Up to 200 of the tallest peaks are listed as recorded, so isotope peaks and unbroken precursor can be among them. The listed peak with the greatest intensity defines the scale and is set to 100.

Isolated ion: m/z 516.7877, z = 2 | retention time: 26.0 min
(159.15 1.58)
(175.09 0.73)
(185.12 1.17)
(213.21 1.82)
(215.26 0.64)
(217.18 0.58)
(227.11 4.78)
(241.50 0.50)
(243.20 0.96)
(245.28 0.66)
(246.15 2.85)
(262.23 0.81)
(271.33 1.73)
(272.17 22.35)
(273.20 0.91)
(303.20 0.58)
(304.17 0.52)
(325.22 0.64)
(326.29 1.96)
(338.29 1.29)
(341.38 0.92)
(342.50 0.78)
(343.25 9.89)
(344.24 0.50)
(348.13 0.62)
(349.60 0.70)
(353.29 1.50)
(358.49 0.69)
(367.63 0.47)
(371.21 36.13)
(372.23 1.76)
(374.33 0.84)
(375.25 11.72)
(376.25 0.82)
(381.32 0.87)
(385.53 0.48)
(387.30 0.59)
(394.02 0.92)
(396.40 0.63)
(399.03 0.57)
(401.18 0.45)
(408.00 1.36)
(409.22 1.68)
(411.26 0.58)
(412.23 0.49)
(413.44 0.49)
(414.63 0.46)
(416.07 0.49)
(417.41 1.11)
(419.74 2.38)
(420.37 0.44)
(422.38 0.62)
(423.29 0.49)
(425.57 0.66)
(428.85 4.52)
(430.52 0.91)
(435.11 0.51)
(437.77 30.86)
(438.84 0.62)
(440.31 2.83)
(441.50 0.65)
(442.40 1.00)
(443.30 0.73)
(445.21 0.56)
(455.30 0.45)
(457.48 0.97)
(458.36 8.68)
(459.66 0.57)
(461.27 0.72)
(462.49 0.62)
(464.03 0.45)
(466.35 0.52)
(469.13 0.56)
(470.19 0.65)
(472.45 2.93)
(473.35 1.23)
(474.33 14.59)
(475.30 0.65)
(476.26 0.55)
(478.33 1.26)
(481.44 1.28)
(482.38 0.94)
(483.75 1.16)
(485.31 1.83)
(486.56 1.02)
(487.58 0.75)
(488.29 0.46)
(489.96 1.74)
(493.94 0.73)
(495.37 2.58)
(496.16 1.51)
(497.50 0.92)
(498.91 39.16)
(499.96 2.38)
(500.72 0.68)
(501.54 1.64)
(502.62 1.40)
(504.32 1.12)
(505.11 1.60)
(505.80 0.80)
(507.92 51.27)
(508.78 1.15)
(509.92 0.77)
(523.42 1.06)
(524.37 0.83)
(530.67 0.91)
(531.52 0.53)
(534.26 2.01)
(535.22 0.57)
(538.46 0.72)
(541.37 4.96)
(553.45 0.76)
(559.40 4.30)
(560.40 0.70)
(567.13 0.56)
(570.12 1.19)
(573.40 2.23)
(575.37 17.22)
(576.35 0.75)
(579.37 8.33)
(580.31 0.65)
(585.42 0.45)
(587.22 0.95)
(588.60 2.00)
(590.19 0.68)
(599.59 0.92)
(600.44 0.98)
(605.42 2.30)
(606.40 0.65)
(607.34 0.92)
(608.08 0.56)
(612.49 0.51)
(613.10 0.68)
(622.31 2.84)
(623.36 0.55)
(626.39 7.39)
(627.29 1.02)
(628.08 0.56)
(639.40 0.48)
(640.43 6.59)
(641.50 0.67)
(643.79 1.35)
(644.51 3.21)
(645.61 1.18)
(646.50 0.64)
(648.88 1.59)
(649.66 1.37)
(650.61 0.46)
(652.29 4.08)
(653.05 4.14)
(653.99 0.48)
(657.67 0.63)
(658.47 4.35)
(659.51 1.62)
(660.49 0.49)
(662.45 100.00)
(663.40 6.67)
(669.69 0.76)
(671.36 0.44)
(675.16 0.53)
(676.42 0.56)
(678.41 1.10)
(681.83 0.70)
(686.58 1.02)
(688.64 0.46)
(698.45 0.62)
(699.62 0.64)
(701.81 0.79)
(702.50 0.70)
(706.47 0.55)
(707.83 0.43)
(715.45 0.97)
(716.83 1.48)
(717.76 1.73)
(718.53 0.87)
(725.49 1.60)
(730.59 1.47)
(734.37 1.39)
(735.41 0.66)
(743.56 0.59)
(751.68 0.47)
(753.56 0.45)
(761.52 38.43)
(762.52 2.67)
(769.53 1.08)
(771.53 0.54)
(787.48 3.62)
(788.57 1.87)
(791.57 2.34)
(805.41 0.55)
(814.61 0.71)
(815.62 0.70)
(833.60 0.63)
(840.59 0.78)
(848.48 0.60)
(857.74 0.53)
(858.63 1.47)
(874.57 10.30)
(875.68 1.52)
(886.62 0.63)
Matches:
1. SALVSTVEAR, 0.99
Modified residues: none | Molecular formula: C43H77N13O16 | Calculated mass: 1031.5611 Da | Matched intensity: 65% | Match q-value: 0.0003 | Stretches of unproven order: S1-A2, A9-R10
Matched peaks:
246.15  y2
272.17  b3
343.25  a4
371.21  b4
372.23  b4 13C
375.25  y3
376.25  y3 13C
437.77  y8 2+
440.31  b5-H2O
441.50  b5-H2O 13C
458.36  b5
474.33  y4
475.30  y4 13C
507.92  prec-H2O 2+
541.37  b6-H2O
559.40  b6
560.40  b6 13C
575.37  y5
576.35  y5 13C
640.43  b7-H2O
641.50  b7-H2O 13C
644.51  y6-H2O
645.61  y6-H2O 13C
658.47  b7
659.51  b7 13C
662.45  y6
663.40  y6 13C
761.52  y7
762.52  y7 13C
787.48  b8
788.57  b8 13C
874.57  y8
875.68  y8 13C

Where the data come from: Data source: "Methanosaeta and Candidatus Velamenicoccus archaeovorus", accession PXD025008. The proteins had been digested by trypsin. Instrument = LTQ Orbitrap Velos; fragmentation = CID. Fragment m/z values are accurate only to about 0.5.